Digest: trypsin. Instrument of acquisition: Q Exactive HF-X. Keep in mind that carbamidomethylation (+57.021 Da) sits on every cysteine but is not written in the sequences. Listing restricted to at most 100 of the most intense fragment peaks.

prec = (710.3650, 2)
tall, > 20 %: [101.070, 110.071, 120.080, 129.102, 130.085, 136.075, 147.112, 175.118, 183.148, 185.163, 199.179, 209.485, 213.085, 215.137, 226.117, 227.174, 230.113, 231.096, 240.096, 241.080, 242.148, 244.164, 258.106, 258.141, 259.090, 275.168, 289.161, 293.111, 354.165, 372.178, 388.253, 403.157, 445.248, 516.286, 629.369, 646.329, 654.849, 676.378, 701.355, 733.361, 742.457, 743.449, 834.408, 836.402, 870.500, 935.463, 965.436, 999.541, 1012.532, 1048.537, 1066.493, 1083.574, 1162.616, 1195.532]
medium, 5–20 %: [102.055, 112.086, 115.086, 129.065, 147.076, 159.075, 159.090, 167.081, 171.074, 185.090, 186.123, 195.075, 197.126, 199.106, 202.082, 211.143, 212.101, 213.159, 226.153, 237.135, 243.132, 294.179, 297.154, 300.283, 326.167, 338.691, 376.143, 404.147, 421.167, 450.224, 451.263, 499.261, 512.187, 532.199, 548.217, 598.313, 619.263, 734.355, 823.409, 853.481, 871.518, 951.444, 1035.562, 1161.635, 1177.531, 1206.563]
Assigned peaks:
147.112,y1
275.168,y2
388.253,y3
646.329,y5
733.361,y6
834.408,y7
935.463,y8
1048.537,y9
1161.635,y10
259.090,b2
372.178,b3
129.102,y1-H2O
130.085,y1-NH3
258.141,y2-NH3
241.080,b2-H2O
354.165,b3-H2O
102.055,a1
231.096,a2
701.355,parent-H2O 2+
101.070,imm(Q)
Possible sequences:
  EELLTTSEELQK 99%
Modified residues: none
Intensity explained: 26%
Cleavages seen: 9 of 11
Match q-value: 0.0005
Measured neutral mass: 1418.715 Da